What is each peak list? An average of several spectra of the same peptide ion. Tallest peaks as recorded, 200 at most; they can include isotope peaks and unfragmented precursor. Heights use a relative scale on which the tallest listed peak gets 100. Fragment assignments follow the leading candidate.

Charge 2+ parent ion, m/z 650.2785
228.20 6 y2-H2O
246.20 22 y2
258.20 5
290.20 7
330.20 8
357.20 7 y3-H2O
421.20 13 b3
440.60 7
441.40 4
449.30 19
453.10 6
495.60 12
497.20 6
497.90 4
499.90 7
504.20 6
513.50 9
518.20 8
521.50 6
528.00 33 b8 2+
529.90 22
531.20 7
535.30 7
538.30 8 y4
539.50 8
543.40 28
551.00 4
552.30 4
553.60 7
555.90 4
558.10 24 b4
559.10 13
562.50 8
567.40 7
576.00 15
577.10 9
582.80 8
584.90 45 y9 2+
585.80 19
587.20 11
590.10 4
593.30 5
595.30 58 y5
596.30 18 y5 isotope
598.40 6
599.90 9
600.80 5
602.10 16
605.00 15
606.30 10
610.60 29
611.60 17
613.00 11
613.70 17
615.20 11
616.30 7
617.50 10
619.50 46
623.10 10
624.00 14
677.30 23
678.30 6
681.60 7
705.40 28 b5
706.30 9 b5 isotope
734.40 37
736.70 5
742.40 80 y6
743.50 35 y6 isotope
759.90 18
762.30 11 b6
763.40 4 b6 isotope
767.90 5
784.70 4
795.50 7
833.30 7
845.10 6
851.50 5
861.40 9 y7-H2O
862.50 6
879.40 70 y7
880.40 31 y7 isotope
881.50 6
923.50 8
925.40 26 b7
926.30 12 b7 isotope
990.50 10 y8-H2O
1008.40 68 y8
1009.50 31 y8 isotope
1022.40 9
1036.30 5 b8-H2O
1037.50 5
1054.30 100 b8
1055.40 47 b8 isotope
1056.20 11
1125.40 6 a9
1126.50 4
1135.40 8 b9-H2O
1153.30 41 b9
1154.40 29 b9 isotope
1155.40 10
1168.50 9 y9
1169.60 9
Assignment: MC[+57.0215]EHFGYEVK
Match confidence: near certain, 99%
Backbone bonds with an ion: 9 of 9
From protein: Dual-specificity RNA pseudouridine synthase RluF (rluF, P32684)
Organism: Escherichia coli
Order not fixed by the main ion series: none

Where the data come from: Source organism: Escherichia coli. Peptides were fragmented with CID. Low-resolution MS/MS; allow 0.5 m/z on fragment masses.